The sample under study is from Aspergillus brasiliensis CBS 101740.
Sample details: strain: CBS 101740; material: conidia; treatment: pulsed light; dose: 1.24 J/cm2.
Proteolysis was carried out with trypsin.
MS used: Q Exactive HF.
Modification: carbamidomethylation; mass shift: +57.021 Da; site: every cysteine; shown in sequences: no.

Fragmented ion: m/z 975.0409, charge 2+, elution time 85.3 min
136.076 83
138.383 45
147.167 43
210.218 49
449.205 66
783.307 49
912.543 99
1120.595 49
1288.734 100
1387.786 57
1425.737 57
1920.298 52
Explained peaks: 912.543 (y(10)), 1288.734 (y(13)), 1387.786 (y(14)), 449.205 (b(4)), 136.076 (imm. Y)
Peptide candidates:
1) YGIDIVVYNPLAGGLLSGK [low, 60%]